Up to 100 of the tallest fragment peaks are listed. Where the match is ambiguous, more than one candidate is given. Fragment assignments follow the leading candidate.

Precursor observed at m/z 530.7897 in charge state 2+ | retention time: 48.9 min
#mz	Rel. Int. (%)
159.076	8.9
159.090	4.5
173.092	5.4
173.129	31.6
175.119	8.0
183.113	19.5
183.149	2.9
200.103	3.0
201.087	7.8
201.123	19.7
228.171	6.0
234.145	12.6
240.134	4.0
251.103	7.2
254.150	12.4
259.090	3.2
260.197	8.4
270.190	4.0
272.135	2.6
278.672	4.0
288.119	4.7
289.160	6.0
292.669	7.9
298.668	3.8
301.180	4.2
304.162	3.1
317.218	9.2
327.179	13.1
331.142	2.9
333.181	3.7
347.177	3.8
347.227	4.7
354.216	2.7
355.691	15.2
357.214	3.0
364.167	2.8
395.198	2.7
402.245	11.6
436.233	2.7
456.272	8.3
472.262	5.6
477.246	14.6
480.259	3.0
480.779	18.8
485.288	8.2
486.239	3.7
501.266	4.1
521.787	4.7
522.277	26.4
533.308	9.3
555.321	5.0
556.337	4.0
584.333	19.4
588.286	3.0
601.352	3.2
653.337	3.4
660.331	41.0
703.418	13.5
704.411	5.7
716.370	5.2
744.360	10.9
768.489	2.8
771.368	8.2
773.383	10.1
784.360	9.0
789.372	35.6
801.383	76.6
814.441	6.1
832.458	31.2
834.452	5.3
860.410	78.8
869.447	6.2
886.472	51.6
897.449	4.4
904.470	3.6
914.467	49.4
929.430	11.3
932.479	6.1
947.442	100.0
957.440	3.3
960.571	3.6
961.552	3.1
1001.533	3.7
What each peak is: 260.197: y2 +IK, 317.218: y3 +G, 477.246: y4 +C[Carbamidomethyl], 904.470: y7 +LWQ, 270.190: b2 +RL, 456.272: b3 +W, 584.333: b4 +Q, 292.669: b4²⁺, 744.360: b5 +C[Carbamidomethyl], 801.383: b6 +G, 914.467: b7 +I, 588.286: y5-NH3, 364.167: b5-NH3²⁺, 784.360: b6-NH3, 556.337: a4, 716.370: a5, 773.383: a6, 886.472: a7, 521.787: prec-H2O²⁺, 522.277: prec-NH3²⁺, 331.142: int(C[Carbamidomethyl]GI), 159.090: immonium W
Peptide call: RLWQC[Carbamidomethyl]GIK
P(correct): 99%
PTMs: carbamidomethylation on C5
Elemental formula: C47H77N15O11S
Observed mass: 1059.565 Da
Looks chimeric with: ISAEEELNR (2+), giving 175.119: y1, 201.123: b2, 289.160: y2, 402.245: y3, 660.331: y5, 789.372: y6, 860.410: y7, 947.442: y8

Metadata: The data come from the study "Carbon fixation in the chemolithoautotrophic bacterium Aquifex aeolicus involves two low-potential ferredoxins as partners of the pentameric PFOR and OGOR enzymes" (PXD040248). Sample organism: Aquifex aeolicus. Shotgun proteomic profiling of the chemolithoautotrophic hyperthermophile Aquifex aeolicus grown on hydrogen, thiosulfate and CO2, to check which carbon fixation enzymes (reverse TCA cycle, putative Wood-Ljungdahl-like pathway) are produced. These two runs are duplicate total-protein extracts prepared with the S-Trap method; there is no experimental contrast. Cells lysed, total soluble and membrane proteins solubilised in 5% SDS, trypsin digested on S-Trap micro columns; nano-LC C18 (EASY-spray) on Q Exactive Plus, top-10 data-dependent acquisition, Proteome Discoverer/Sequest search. Recorded for this sample: strain: VF5; material: cells; medium: SME mineral medium with H2/CO2 and thiosulfate; time: late exponential phase; extract: soluble fraction. The digest was prepared with trypsin. Which fragmentation method? HCD.